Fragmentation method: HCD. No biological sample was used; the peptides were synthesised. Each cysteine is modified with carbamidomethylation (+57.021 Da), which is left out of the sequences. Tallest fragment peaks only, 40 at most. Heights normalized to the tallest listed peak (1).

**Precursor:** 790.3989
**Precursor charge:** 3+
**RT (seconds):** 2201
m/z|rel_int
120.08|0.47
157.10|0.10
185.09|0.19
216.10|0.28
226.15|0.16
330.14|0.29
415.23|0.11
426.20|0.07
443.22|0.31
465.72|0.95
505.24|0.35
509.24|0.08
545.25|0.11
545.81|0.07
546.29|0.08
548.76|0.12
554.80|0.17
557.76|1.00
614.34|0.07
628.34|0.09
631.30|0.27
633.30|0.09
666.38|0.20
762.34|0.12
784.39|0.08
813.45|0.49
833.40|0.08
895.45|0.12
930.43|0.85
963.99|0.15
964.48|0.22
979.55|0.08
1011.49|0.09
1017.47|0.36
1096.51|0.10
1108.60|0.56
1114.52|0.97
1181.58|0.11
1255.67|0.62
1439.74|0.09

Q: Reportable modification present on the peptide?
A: No, nothing to report.

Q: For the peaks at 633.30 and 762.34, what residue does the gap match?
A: The distance between the peaks is 129.04, which fits the residue mass of glutamate (E), 129.04.

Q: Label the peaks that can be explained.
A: 505.24: y4 | 633.30: y5 +Q | 762.34: y6 +E | 930.43: y8 +PA | 465.72: y8^2+ | 1017.47: y9 +S | 509.24: y9^2+ | 1114.52: y10 +P | 557.76: y10^2+ | 631.30: y11^2+ +F | 963.99: y17^2+ | 216.10: b2 +SQ | 330.14: b3 +N | 443.22: b4 +L | 1108.60: b10 | 554.80: b10^2+ | 1255.67: b11 +F | 628.34: b11^2+ | 1096.51: y10-18 | 548.76: y10-18^2+ | 426.20: b4-17 | 546.29: b10-17^2+ | 415.23: a4 | 784.39: prec-18^3+ | 157.10: internal-PS-28 | 185.09: internal-PS | 226.15: internal-PK | 666.38: internal-PKPLTE | 120.08: imm F

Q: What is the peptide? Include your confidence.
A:
- SQNLPKPLTEFPSPAEQPTCK | 99%

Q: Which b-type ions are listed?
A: b2, b3, b4, b10 and b11.

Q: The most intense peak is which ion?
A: The ion y10^2+ gives the peak at m/z 557.76; it corresponds to the last 10 residues (PSPAEQPTCK), charge 2+.